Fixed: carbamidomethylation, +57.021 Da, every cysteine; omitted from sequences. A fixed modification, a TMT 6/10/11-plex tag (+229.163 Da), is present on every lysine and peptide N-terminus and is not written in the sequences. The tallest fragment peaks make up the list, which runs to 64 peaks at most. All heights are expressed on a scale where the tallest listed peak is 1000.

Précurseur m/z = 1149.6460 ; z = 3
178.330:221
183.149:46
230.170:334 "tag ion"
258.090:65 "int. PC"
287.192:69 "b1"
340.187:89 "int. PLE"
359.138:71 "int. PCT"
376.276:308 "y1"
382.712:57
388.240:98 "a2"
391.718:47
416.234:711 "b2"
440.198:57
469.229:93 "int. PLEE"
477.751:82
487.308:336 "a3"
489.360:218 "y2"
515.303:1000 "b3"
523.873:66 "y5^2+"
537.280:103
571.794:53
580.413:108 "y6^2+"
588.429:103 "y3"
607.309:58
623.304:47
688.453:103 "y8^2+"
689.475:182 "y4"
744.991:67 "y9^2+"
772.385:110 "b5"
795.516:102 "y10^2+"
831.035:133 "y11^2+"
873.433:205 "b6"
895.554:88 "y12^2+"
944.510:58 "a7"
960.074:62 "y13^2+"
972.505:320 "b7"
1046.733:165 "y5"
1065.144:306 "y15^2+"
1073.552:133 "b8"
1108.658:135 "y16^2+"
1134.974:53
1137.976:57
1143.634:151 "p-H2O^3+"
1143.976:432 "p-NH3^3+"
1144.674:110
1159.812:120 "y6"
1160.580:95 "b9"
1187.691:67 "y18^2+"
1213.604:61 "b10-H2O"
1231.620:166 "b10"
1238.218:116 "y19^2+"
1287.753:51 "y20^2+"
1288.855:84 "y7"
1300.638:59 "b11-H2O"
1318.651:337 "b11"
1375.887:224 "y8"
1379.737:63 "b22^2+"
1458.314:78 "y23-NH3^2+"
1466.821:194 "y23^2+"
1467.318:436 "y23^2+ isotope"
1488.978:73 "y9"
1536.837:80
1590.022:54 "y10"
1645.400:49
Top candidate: GEVPCTVTSASPLEEATLSELKTVLK, probability 0.99
Molecular formula: C143[13C]12H263N32[15N]3O49S
Bond coverage: 23 of 25
Observed mass: 3445.916 Da

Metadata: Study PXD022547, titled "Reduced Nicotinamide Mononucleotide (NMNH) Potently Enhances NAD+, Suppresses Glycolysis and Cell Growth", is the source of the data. The sample analysed here came from Homo sapiens. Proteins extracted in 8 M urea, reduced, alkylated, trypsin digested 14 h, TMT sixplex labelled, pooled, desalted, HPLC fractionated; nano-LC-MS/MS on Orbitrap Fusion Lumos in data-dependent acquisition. The sample: material: cultured cells. Digestion enzyme: trypsin. For these measurements the instrument was Orbitrap Fusion Lumos and fragmentation was done by HCD.